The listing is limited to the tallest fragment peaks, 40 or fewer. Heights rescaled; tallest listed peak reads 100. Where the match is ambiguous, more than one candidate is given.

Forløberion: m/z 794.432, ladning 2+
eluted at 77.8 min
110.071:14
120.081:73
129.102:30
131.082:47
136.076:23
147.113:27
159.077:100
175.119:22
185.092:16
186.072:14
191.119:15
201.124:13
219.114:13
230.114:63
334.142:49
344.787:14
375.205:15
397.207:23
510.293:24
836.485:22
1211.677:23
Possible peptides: {"SAAFDLFNLVLSYK": "99%"}
Modified residues: none
Molecular formula: C76H114N16O21
Bonds covered: 7 of 13
Protein match: Protrudin (Zfyve27, Q3TXX3)
Protein positions: 32-45
What each peak is: y1 at 147.113, y3 at 397.207, y4 at 510.293, y7 at 836.485, y10 at 1211.677, b2 at 159.077, b3 at 230.114, y1-H2O at 129.102, a2 at 131.082, int AF-CO at 191.119, int LS at 201.124, int AF at 219.114, int AFD at 334.142, int LFN at 375.205, immonium F at 120.081, immonium Y at 136.076

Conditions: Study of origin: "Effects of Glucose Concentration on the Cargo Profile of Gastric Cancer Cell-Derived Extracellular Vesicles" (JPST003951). The sample originates from Mus musculus. Sample details: strain: GAN-KP gastric cancer cells; material: extracellular vesicles from conditioned medium. Digestion: trypsin. The peptides were measured on Q Exactive.